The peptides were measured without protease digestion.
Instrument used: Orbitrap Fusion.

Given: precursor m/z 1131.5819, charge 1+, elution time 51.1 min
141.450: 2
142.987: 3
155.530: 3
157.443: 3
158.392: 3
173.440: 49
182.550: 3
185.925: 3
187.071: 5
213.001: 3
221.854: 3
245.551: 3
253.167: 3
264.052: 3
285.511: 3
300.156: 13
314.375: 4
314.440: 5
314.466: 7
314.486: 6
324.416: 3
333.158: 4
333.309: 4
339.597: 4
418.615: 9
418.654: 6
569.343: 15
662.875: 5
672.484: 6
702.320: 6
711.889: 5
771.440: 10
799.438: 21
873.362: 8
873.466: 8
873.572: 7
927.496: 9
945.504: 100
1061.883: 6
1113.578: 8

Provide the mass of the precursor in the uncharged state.
Using (m/z − 1.00728) × 1, the mass is 1130.575 Da.

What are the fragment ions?
* 333.158 = y2
* 945.504 = y7
* 187.071 = b2
* 300.156 = b3
* 569.343 = b5
* 799.438 = b7
* 927.496 = b8
* 702.320 = y5-17
* 771.440 = a7
* 1113.578 = parent-18

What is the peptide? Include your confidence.
#1 GEILRTEQW, 0.99

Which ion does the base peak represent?
What appears at m/z 945.504 is y7, namely the last 7 residues (ILRTEQW), charge 1+.

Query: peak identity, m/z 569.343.
What appears at m/z 569.343 is b5, namely the first 5 residues (GEILR), charge 1+.

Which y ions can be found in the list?
y2 and y7.

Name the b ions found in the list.
b2, b3, b5, b7 and b8.